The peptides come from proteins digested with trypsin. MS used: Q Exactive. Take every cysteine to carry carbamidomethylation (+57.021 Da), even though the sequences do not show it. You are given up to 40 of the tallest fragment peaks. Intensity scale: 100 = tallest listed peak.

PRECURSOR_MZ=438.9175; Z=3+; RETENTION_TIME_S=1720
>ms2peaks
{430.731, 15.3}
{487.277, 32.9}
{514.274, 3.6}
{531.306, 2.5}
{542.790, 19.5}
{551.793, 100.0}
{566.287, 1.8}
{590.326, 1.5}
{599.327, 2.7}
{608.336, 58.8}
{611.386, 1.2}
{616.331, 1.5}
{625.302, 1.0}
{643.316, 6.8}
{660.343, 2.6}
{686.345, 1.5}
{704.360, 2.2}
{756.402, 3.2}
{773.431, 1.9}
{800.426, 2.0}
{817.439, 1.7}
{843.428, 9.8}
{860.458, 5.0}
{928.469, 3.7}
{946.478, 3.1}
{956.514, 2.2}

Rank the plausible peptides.
VLERLNSDLQK, 0.99

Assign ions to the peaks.
y6 (704.360), y7 (817.439), y8++ (487.277), y9++ (551.793), y10++ (608.336), b5 (611.386), y6-H2O (686.345), y7-NH3 (800.426), y8-NH3 (956.514), y9-H2O++ (542.790), y10-H2O++ (599.327)

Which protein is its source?
Protein NETWORKED 1D (NET1D, F4HZB5), residues 1558 to 1568 (shared; other genes: 3).